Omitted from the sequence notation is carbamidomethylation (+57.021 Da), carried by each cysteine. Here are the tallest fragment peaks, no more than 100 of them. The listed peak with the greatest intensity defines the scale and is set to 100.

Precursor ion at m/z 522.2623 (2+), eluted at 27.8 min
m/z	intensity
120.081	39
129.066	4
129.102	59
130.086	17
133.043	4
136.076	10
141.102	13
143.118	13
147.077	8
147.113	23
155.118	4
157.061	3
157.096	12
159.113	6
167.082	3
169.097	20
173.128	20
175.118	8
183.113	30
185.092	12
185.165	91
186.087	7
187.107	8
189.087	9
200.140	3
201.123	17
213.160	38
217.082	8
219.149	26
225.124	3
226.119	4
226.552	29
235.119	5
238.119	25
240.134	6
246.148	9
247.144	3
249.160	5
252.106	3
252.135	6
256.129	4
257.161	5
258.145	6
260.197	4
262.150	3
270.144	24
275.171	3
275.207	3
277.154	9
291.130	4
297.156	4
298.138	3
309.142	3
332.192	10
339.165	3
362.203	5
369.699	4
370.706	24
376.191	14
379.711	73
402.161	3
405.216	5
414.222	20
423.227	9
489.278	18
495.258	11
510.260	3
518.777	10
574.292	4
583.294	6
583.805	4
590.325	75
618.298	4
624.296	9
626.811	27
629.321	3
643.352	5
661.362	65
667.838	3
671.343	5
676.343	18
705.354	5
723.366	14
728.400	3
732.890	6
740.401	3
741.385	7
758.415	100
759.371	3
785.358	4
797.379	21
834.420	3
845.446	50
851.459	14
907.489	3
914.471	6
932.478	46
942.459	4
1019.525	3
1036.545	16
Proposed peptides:
1. FVSNSFSQK, probability 0.90
Modified residues: none; Share of listed intensity explained: 14%; Bond coverage: 4 of 8; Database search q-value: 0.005; Species: Fervidobacterium pennivorans
Peak assignments:
* 147.113 = y(1)
* 275.171 = y(2)
* 362.203 = y(3)
* 797.379 = y(7)
* 247.144 = b(2)
* 129.102 = y(1)-H2O
* 130.086 = y(1)-NH3
* 257.161 = y(2)-H2O
* 258.145 = y(2)-NH3
* 219.149 = a(2)
* 120.081 = imm F
Probable co-eluting peptide: VLVSEGQKVEYGQK (3+, m/z 521.95): b(2) 213.160, y(3) 332.192, y(4) 495.258, y(5) 624.296, y(6) 723.366, y(7) 851.459, y(9) 1036.545

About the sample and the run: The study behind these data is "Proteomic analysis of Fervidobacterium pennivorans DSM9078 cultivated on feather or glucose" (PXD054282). Organism: Fervidobacterium pennivorans DSM 9078. Recorded for this sample: strain: DSM 9078; genome: CP003260. Peptides were generated by digestion with trypsin. What were the spectra measured on? Orbitrap Exploris 480.